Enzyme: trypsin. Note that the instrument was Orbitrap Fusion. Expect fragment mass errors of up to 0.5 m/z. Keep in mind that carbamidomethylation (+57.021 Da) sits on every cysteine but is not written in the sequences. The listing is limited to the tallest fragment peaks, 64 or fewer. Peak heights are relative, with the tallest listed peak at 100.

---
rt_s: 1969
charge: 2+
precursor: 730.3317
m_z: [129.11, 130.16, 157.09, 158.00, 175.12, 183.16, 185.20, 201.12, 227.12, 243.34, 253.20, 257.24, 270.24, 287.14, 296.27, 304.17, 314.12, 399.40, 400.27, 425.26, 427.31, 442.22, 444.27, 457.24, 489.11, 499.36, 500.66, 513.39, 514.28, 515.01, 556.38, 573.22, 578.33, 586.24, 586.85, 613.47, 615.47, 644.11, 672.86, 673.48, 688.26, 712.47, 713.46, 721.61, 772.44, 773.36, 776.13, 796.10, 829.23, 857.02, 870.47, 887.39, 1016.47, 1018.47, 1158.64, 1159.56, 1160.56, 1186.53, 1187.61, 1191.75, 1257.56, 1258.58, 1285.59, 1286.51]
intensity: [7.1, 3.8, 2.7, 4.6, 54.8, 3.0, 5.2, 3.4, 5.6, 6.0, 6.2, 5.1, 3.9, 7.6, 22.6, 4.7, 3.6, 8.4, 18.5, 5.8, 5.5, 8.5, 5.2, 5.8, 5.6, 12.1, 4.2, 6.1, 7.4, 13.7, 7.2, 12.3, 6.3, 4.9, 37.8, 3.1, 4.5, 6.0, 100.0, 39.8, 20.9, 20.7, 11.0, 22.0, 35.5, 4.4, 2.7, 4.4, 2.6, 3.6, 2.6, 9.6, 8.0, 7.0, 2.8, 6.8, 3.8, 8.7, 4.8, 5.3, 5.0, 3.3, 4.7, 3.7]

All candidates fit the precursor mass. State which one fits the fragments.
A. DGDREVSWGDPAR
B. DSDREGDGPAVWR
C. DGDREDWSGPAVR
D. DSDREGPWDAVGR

Choose C, DGDREDWSGPAVR. Ion matches (b and y): 10 for A, 7 for B, 16 for C and 6 for D.

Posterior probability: 99%
Fragment assignments: {"y1-H2O": 157.09, "y1-NH3": 158.00, "y1": 175.12, "y2-NH3": 257.24, "y4-NH3": 425.26, "y4": 442.22, "y5": 499.36, "b5": 573.22, "y6": 586.24, "y10^2+": 586.85, "y12^2+": 672.86, "b6": 688.26, "p-H2O^2+": 721.61, "y7": 772.44, "y7 isotope": 773.36, "y8-NH3": 870.47, "y8": 887.39, "y9": 1016.47, "b9": 1018.47, "b11": 1186.53, "b11 isotope": 1187.61, "a12": 1257.56, "b12": 1285.59, "b12 isotope": 1286.51}